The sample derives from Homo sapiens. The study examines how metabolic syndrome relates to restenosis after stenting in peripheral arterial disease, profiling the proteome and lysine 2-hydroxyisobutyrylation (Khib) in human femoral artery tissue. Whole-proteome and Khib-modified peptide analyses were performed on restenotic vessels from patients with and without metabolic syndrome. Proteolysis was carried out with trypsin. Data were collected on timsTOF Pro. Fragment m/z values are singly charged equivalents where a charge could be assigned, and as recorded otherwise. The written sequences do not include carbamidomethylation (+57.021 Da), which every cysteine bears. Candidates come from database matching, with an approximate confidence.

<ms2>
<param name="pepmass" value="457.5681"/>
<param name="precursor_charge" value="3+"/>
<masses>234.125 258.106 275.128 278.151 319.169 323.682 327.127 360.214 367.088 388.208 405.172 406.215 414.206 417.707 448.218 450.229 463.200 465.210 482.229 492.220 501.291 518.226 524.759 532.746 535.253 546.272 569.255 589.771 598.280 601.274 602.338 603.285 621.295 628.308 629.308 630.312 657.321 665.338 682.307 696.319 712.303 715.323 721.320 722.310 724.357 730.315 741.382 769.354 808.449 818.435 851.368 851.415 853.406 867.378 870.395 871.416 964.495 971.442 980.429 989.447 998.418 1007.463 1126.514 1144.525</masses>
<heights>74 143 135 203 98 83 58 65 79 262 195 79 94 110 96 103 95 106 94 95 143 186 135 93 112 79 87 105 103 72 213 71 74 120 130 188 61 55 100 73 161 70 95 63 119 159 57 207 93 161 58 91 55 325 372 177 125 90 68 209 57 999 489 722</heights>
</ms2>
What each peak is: 278.151 y_2; 535.253 y_4; 769.354 y_6; 870.395 y_7; 1007.463 y_8; 1144.525 y_9; 629.308 y_10(2+); 501.291 b_4; 602.338 b_5; 964.495 b_8; 518.226 y_4-NH3; 989.447 y_8-H2O; 1126.514 y_9-H2O; 818.435 b_7-H2O; 258.106 internal-QE; 388.208 internal-IHH; 405.172 internal-FQE; 463.200 internal-HHTS
Assignment: IIHHTSFQEMK
Estimated confidence: 0.99
Elemental formula: C61H95N17O17S; Calculated monoisotopic mass: 1369.6813 Da; Precursor mass error: +0.9 ppm; Intensity explained: 52%; Bond coverage: 8 of 10; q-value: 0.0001; Source protein: Sulfotransferase 1E1 (SULT1E1, P49888); Residues: 222-232; Protein's organism: Homo sapiens